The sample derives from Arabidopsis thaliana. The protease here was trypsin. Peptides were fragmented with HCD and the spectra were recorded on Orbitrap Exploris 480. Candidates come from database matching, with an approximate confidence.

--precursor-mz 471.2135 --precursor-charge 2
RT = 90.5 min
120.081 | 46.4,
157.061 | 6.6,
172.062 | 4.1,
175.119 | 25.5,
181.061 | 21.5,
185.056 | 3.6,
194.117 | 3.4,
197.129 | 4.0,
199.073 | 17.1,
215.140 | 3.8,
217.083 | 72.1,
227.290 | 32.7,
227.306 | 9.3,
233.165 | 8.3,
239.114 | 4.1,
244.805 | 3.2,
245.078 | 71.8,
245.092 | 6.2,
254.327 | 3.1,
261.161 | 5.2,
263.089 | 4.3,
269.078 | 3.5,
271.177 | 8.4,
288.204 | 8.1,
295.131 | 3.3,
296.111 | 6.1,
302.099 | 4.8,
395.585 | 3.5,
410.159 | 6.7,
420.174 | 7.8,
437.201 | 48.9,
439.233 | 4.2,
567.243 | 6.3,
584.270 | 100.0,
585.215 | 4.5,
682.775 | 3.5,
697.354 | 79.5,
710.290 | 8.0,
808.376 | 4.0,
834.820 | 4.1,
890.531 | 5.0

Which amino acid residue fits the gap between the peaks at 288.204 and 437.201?
The gap equals 148.997 and corresponds to cysteine (C) with methylthio (MMTS) blocking, which has a residue mass of 148.997.

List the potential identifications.
DELFC[Methylthio]IR (prob. 99%)

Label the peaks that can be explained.
immonium F (120.081); y1+ (175.119); a2+ (217.083); internal-LF-CO (233.165); b2+ (245.078); internal-LF (261.161); internal-C[Methylthio]I (263.089); y2-NH3+ (271.177); y2+ (288.204); internal-LFC[Methylthio] (410.159); y3-NH3+ (420.174); y3+ (437.201); y4-NH3+ (567.243); y4+ (584.270); y5+ (697.354)

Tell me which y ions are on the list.
y1, y2, y3, y4 and y5.